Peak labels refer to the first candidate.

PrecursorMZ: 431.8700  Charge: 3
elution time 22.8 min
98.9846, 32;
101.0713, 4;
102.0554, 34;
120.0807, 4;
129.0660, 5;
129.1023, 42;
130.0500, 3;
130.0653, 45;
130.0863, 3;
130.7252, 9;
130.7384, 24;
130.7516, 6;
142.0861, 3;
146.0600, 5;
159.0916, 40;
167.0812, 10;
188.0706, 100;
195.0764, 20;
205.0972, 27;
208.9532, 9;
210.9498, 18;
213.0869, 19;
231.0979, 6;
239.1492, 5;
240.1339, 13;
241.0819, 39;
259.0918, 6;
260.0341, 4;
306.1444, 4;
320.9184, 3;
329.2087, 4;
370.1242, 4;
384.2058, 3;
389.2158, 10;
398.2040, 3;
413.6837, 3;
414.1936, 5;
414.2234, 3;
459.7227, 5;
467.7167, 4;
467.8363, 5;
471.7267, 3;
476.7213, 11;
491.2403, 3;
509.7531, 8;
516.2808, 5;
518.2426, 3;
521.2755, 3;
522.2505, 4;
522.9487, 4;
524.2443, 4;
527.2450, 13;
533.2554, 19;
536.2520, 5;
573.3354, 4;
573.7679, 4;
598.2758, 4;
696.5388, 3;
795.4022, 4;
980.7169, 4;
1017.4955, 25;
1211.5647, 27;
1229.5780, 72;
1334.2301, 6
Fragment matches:
205.0972  y1 +W
306.1444  y2 +T
521.2755  y4 +KS
389.2158  y6²⁺ +KQ
259.0918  b2 +EE
1017.4955  y8-H2O
241.0819  b2-H2O
370.1242  b3-H2O
536.2520  b9-H2O²⁺
102.0554  a1
231.0979  a2
101.0713  Imm-Q
159.0916  Imm-W
Call: EEEEKQKSTW [0.99]
Formula: C55H84N14O22
Theoretical neutral mass: 1292.5885 Da
Precursor mass error: -0.2 ppm
Intensity explained: 25%
Bonds covered: 5 of 9
Protein: Nucleolar protein 10 (NOL10, Q9BSC4)
Observed mass: 1292.588 Da
Order not shown by the fragments: K5-Q6, K7-S8

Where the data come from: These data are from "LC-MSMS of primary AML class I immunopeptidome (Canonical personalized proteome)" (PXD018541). Organism of origin: Homo sapiens. The sample: material: leukemic blasts; clinical group: acute myeloid leukemia; extract: MHC class I peptides. The analysis was done without digesting the sample with a protease. MS/MS acquired on Q Exactive HF.